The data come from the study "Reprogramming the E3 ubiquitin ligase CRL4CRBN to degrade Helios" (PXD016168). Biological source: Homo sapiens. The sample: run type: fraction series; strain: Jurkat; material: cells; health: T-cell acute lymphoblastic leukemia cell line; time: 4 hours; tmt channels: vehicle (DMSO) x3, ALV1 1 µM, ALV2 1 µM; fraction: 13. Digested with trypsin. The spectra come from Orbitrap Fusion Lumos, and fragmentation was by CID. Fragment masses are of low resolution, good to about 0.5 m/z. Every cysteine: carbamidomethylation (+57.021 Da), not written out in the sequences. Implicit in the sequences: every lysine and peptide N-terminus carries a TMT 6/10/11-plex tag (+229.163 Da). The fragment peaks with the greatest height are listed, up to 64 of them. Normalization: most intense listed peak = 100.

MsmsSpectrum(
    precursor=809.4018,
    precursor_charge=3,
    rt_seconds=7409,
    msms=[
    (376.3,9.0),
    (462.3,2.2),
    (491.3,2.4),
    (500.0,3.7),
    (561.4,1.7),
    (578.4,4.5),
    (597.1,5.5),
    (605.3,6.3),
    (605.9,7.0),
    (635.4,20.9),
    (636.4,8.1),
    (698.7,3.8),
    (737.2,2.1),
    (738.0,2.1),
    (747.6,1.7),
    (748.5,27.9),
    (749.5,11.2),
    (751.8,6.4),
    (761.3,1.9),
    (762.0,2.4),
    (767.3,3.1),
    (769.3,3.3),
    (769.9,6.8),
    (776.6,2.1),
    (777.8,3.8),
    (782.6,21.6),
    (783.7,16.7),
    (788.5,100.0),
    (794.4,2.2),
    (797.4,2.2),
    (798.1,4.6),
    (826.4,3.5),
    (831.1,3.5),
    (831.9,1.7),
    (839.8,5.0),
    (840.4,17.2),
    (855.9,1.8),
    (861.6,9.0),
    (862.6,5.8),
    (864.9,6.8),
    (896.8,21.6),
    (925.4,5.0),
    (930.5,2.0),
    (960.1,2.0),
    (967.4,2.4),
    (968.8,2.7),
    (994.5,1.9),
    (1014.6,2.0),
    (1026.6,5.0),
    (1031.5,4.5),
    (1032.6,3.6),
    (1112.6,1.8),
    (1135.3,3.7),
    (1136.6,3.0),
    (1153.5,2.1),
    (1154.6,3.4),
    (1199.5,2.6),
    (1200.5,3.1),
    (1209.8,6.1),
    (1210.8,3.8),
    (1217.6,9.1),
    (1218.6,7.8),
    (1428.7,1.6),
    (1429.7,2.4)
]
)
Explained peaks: 376.3 [y1 +K] | 491.3 [y2 +D] | 578.4 [y3 +S] | 635.4 [y4 +G] | 748.5 [y5 +L] | 861.6 [y6 +L] | 1209.8 [y9 +PNH] | 605.3 [y9^2] | 767.3 [b4] | 930.5 [b5 +Y] | 1031.5 [b6 +T] | 1217.6 [b7 +W] | 1428.7 [b9 +PN] | 896.8 [b12^2 +HLL] | 1199.5 [b7-18] | 636.4 [y4 M+1] | 749.5 [y5 M+1] | 862.6 [y6 M+1] | 1032.6 [b6 M+1] | 1210.8 [y9 M+1] | 1218.6 [b7 M+1]
Top candidate: M(+15.99)TCEYTWPNHLLGSDK
Certainty: 99%
Modifications: oxidation on M1
Chemical formula: C101[13C]8H166N24[15N]2O32S2
Calculated monoisotopic mass: 2425.1812 Da
Precursor error: +1.0 ppm
Bonds covered: 11 of 15
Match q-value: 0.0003
Protein's organism: Homo sapiens